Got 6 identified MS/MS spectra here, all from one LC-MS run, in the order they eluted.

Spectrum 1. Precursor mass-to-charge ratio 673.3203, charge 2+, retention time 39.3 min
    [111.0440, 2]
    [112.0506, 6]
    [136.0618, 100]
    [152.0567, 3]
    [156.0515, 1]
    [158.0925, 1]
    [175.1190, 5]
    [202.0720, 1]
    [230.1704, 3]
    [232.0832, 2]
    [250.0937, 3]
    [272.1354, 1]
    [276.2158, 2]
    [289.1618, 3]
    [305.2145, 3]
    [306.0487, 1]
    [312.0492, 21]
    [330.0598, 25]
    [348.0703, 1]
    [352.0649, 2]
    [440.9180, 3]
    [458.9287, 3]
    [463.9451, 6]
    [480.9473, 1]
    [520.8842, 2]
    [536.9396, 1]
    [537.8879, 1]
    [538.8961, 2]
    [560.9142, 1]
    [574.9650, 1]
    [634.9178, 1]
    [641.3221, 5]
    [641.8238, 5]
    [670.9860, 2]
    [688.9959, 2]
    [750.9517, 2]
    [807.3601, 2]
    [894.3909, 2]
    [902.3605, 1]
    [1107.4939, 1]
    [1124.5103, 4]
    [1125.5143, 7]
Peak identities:
175.1190  y1 +R
289.1618  y2 +N
807.3601  y8
894.3909  y9 +S
158.0925  y1-NH3
272.1354  y2-NH3
641.3221  parent-CH4SO++
305.2145  intact tag
641.8238  parent-CH4SO++ isotope
Leading candidate: [TMTpro]-M[Oxidation]SGSASSENR (90%)
Monoisotopic mass: 1344.6264 Da
Protein match: Trans-Golgi network integral membrane protein 2 (TGOLN2, O43493)
Measured neutral mass: 1344.626 Da
Order not fixed by the main ion series: G3-E8

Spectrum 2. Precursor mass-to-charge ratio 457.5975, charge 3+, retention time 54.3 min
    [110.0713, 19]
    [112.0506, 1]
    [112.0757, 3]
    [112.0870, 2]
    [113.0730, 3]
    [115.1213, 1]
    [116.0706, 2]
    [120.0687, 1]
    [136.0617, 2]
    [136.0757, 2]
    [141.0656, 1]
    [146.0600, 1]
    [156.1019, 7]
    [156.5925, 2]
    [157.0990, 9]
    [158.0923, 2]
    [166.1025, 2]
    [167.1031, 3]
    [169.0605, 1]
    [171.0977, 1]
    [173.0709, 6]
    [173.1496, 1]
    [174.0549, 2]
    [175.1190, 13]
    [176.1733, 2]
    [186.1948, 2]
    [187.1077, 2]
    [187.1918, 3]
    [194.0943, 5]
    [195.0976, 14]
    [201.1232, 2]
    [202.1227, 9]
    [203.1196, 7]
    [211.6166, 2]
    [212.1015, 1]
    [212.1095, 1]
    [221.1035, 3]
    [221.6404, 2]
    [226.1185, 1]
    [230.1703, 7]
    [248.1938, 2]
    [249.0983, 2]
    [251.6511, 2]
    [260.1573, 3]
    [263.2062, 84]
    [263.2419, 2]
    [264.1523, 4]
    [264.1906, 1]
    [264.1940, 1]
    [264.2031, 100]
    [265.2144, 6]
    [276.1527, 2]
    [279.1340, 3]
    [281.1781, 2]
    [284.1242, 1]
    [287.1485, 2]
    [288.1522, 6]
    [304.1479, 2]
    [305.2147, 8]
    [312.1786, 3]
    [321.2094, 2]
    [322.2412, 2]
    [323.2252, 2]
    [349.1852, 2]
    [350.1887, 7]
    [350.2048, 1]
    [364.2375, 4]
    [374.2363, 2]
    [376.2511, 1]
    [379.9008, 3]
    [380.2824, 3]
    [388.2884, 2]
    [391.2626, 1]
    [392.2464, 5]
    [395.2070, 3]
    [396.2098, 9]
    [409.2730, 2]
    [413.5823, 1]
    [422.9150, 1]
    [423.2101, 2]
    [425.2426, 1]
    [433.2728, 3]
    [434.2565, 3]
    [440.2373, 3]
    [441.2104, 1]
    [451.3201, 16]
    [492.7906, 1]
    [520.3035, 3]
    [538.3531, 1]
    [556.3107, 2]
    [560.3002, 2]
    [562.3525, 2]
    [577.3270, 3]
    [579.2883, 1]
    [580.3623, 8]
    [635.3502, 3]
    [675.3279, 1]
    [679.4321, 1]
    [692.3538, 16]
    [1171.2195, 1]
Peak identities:
451.3201  y1 +K[TMTpro]
580.3623  y2 +E
679.4321  y3 +V
392.2464  b1 +[TMTpro]-S
520.3035  b2 +Q
577.3270  b3 +G
692.3538  b4 +D
562.3525  y2-H2O
560.3002  b3-NH3
675.3279  b4-NH3
305.2147  intact tag
Leading candidate: [TMTpro]-SQGDVEK[TMTpro] (90%)
Monoisotopic mass: 1369.7698 Da
Protein match: Ankyrin repeat and SAM domain-containing protein 1A (ANKS1A, Q92625)
Measured neutral mass: 1369.771 Da
Order not fixed by the main ion series: none

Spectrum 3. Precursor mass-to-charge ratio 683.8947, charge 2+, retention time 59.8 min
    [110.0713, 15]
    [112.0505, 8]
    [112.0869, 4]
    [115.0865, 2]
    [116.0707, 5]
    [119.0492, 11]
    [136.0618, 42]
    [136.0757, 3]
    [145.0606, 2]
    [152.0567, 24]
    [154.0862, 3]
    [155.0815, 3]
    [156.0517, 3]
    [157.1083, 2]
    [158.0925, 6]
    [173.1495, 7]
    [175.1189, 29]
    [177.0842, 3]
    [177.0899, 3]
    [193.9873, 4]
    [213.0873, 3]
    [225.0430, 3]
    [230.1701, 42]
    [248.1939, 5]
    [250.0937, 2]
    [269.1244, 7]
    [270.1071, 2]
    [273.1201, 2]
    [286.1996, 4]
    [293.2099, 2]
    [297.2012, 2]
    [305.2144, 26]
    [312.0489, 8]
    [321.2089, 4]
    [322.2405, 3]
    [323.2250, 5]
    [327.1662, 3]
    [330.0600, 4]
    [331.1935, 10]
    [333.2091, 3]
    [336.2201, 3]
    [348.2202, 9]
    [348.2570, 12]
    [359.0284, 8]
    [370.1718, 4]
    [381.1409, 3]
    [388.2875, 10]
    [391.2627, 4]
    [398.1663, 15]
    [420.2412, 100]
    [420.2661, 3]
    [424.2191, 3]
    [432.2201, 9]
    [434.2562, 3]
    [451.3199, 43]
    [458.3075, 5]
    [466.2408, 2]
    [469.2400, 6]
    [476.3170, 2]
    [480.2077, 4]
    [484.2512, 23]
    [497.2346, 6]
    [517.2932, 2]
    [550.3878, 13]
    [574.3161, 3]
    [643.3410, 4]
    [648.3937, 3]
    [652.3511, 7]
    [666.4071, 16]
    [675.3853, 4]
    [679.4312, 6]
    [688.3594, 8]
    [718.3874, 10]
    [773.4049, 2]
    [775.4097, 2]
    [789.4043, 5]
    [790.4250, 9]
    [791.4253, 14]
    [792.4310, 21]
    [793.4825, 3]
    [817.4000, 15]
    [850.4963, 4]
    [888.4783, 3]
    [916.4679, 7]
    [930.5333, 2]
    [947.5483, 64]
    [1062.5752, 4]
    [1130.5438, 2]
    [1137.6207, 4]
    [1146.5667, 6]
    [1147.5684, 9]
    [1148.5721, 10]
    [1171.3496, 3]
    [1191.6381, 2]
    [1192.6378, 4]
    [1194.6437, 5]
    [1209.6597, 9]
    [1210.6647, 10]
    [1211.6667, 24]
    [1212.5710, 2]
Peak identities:
451.3199  y1 +K[TMTpro]
550.3878  y2 +V
679.4312  y3 +E
850.4963  y5 +GN
947.5483  y6 +P
420.2412  b1 +[TMTpro]-D
517.2932  b2 +P
574.3161  b3 +G
688.3594  b4 +N
817.4000  b5 +E
916.4679  b6 +V
789.4043  a5
888.4783  a6
675.3853  parent-NH3++
269.1244  int PGN
398.1663  int PGNE
497.2346  int PGNEV
305.2144  intact tag
Leading candidate: [TMTpro]-DPGNEVK[TMTpro] (99%)
Monoisotopic mass: 1365.7749 Da
Protein match: Enoyl-CoA delta isomerase 2 (ECI2, O75521)
Measured neutral mass: 1365.775 Da
Order not fixed by the main ion series: none

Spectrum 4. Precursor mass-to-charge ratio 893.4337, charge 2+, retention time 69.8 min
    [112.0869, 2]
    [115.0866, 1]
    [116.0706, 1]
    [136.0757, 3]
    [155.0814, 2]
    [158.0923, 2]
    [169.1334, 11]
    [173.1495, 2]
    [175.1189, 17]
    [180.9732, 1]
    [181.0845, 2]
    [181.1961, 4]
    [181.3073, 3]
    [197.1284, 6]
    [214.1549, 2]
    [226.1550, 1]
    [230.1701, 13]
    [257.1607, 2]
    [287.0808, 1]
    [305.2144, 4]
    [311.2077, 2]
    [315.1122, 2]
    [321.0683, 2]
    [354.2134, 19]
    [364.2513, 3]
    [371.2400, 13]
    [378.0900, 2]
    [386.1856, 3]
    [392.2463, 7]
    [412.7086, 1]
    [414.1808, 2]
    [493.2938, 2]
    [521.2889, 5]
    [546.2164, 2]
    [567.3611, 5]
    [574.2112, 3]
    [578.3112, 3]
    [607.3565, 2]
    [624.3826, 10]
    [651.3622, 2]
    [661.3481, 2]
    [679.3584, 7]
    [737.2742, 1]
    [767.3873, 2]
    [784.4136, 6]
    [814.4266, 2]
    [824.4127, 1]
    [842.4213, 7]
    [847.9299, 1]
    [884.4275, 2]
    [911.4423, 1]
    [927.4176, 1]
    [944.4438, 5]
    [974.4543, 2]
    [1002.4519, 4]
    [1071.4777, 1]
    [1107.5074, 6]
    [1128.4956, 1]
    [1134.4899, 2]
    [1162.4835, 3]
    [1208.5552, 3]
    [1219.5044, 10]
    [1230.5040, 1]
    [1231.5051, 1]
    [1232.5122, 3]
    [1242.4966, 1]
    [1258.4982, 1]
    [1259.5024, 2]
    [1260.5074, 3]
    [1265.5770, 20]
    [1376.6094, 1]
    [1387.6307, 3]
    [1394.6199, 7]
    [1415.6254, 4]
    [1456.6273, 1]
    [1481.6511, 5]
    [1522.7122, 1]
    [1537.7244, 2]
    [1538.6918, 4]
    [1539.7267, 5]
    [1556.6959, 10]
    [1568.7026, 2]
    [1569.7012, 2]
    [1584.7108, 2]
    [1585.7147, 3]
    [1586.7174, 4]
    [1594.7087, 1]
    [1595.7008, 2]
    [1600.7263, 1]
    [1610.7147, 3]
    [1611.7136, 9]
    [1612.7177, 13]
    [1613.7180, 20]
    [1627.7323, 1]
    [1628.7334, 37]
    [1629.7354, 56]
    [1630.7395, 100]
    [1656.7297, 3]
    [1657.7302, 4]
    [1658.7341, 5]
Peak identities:
175.1189  y1 +R
371.2400  y3 +PV
567.3611  y5 +PV
624.3826  y6 +G
784.4136  y7 +C[Carbamidomethyl]
944.4438  y8 +C[Carbamidomethyl]
1107.5074  y9 +Y
1208.5552  y10 +T
1265.5770  y11 +G
1394.6199  y12 +E
392.2463  b1 +[TMTpro]-S
521.2889  b2 +E
578.3112  b3 +G
679.3584  b4 +T
842.4213  b5 +Y
1002.4519  b6 +C[Carbamidomethyl]
1162.4835  b7 +C[Carbamidomethyl]
1219.5044  b8 +G
1415.6254  b10 +PV
158.0923  y1-NH3
257.1607  y2-NH3
354.2134  y3-NH3
607.3565  y6-NH3
767.3873  y7-NH3
927.4176  y8-NH3
1376.6094  y12-H2O
661.3481  b4-H2O
824.4127  b5-H2O
364.2513  a1
493.2938  a2
651.3622  a4
814.4266  a5
974.4543  a6
1134.4899  a7
1387.6307  a10
884.4275  parent-H2O++
315.1122  int C[Carbamidomethyl]GP
378.0900  int C[Carbamidomethyl]C[Carbamidomethyl]G
414.1808  int C[Carbamidomethyl]GPV
112.0869  imm R-NH3
136.0757  imm Y
305.2144  intact tag
Leading candidate: [TMTpro]-SEGTYC[Carbamidomethyl]C[Carbamidomethyl]GPVPVR (99%)
Monoisotopic mass: 1784.8510 Da
Protein match: Protein-glutamine gamma-glutamyltransferase 2 (TGM2, P21980)
Measured neutral mass: 1784.853 Da
Order not fixed by the main ion series: P9-V10, P11-V12

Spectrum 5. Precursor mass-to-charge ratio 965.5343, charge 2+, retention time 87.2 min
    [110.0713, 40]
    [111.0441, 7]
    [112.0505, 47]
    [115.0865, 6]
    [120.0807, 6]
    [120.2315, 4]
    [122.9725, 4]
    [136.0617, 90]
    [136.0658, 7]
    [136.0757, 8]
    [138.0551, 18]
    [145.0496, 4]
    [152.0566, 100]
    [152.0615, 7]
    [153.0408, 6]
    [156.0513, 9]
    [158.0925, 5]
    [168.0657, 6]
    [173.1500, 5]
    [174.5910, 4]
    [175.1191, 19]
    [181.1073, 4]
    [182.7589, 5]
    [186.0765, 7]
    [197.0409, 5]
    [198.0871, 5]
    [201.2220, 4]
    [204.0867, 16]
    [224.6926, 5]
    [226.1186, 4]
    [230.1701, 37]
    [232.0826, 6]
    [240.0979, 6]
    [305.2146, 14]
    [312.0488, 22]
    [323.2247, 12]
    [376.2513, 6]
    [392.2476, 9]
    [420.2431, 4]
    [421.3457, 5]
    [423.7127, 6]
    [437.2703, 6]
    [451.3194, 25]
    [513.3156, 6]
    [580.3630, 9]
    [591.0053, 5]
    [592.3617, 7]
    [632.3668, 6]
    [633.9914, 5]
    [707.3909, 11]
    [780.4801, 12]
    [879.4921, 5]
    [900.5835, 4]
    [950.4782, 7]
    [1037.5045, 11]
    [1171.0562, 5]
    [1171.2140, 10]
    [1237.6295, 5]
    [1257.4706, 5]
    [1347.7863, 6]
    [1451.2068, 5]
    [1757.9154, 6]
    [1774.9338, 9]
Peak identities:
451.3194  y1 +K[TMTpro]
580.3630  y2 +E
780.4801  y4 +SL
392.2476  b1 +[TMTpro]-S
592.3617  b3 +SI
707.3909  b4 +D
950.4782  b6 +EN
1037.5045  b7 +S
1237.6295  b9 +IS
305.2146  intact tag
Leading candidate: [TMTpro]-SSIDENSISLEK[TMTpro] (90%)
Monoisotopic mass: 1929.0552 Da
Protein match: Isoform 6 of Titin (TTN, Q8WZ42-6)
Measured neutral mass: 1929.054 Da
Order not fixed by the main ion series: S2-I3, E5-N6

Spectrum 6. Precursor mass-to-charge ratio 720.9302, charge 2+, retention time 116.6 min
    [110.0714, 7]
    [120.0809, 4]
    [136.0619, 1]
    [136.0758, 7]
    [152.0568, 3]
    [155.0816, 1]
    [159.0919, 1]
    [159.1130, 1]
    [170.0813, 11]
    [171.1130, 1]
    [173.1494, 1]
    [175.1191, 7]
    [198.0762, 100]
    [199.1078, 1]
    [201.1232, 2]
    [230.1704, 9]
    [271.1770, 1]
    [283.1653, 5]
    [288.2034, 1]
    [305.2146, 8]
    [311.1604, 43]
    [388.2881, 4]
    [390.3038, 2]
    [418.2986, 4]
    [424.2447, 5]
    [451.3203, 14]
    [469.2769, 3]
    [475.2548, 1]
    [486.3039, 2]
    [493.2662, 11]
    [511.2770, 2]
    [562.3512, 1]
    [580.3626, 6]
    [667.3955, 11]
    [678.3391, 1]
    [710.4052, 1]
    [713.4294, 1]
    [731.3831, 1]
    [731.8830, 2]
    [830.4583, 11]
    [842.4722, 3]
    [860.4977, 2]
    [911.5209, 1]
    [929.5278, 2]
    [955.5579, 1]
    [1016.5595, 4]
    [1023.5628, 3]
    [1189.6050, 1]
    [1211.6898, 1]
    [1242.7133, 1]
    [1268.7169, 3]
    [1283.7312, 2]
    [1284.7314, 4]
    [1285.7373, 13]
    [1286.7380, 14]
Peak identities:
175.1191  y1 +R
288.2034  y2 +L
486.3039  y4 +PT
713.4294  y7 +GGL
860.4977  y8 +F
1023.5628  y9 +Y
418.2986  b1 +[TMTpro]-I
842.4722  b5
955.5579  b6 +L
271.1770  y2-NH3
469.2769  y4-NH3
390.3038  a1
120.0809  imm F
136.0758  imm Y
305.2146  intact tag
Leading candidate: [TMTpro]-IYFGGLPTLR (90%)
Monoisotopic mass: 1439.8461 Da
Protein match: Laminin subunit alpha-2 (LAMA2, P24043)
Measured neutral mass: 1439.846 Da
Order not fixed by the main ion series: P7-T8

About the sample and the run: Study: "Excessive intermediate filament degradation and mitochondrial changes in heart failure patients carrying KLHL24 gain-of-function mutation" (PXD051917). Sample: Homo sapiens. Digestion was done with trypsin. Fragmentation was carried out by HCD, with Orbitrap Exploris 480 as the instrument.